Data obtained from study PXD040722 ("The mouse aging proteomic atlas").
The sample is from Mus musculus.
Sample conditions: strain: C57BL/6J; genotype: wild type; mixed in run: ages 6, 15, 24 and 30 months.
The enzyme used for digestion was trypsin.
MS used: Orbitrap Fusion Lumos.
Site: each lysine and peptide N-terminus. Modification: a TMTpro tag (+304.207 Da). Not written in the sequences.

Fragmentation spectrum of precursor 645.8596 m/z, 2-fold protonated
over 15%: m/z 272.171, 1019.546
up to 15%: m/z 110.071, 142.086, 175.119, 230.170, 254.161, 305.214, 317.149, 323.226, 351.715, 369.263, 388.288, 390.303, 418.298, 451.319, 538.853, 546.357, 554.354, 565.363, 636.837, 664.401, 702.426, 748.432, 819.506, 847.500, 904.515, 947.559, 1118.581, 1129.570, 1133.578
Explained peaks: 175.119 [y1 +R], 272.171 [y2 +P], 418.298 [b1 +I], 546.357 [b2 +Q], 748.432 [b3 +W(ox)], 847.500 [b4 +V], 904.515 [b5 +G], 1019.546 [b6 +D], 254.161 [y2-H2O], 390.303 [a1], 819.506 [a4], 305.214 [tag ion]
Top hit: IQW(ox)VGDPR
Est. probability: 90%
Modifications: oxidation on W3 | Formula: C52[13C]7H92N14[15N]2O16 | Calculated mass: 1289.7053 Da | Error: -0.5 ppm | Intensity explained: 84% | Cleavages seen: 7 of 7 | Species: Mus musculus